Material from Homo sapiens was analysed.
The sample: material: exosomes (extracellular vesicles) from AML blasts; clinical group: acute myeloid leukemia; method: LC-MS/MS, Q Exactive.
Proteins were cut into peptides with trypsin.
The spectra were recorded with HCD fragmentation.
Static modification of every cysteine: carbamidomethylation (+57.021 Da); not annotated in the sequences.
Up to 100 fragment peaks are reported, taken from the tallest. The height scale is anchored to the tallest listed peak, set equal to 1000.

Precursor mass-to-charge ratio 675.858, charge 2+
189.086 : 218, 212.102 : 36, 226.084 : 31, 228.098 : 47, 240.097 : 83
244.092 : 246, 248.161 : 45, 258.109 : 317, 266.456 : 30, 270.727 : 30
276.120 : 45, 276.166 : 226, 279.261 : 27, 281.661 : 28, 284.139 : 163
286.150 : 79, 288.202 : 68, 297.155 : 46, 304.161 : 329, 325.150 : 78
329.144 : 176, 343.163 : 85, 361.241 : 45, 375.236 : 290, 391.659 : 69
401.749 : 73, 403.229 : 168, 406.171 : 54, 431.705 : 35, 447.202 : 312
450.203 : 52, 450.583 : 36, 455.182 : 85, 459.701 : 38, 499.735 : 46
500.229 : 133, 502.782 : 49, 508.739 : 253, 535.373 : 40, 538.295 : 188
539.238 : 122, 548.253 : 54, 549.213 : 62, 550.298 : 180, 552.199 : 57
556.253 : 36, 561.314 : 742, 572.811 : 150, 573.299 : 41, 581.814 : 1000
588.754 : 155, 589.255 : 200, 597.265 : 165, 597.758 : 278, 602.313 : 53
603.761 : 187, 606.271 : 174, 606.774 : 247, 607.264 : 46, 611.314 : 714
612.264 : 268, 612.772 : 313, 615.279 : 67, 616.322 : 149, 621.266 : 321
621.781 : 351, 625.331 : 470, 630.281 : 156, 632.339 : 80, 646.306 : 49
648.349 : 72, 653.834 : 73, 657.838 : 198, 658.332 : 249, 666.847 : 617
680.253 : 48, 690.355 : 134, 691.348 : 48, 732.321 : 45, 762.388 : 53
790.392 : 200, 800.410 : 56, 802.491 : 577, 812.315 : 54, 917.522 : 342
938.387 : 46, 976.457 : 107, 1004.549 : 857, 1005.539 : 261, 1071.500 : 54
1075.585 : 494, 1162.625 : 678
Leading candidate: TSSASDKLWVTR, confident, 99%
Modified residues: none
Calculated monoisotopic mass: 1349.6939 Da
Matched intensity: 48%
Stretches of unproven order: K7-L8, T11-R12
Annotation: y2+ at 276.166; y3+ at 375.236; y4+ at 561.314; y6+ at 802.491; y6++ at 401.749; y7+ at 917.522; y8+ at 1004.549; y8++ at 502.782; y9+ at 1075.585; y9++ at 538.295; y10+ at 1162.625; y10++ at 581.814; y11++ at 625.331; b2+ at 189.086; b3+ at 276.120; b6+ at 549.213; b8+ at 790.392; y10-H2O++ at 572.811; y10-NH3++ at 573.299; y11-H2O++ at 616.322; b3-H2O+ at 258.109; b4-H2O+ at 329.144; parent-H2O++ at 666.847